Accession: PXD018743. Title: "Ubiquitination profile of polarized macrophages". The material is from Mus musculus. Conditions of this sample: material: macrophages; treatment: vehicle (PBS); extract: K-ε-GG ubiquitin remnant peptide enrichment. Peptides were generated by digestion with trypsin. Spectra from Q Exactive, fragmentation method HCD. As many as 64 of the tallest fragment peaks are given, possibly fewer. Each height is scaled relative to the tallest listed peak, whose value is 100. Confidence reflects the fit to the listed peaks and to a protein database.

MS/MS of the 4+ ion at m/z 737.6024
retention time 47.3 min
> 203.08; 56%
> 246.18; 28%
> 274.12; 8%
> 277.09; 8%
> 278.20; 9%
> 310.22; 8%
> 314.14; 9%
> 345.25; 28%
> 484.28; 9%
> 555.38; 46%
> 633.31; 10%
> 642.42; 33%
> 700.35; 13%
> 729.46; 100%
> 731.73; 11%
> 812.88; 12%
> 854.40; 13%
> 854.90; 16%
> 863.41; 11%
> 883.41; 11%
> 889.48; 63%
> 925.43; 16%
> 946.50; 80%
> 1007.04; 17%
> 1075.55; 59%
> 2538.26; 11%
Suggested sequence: AMAQNAIK[GG]AMHQSQTM[Oxidation]EGC[Carbamidomethyl]SSPIVVK - 0.80; AMAQNAIK[GG]AM[Oxidation]HQSQTMEGC[Carbamidomethyl]SSPIVVK - 0.15
Interpreted peaks, assuming the first:
246.18: y2
345.25: y3
555.38: y5
278.20: y5^2
642.42: y6
729.46: y7
889.48: y8
946.50: y9
1075.55: y10
203.08: b2
274.12: b3
700.35: b7
812.88: b14^2
863.41: b15^2
854.40: b15-H2O^2
854.90: b15-NH3^2
277.09: internal-M[Oxidation]E
314.14: internal-AQN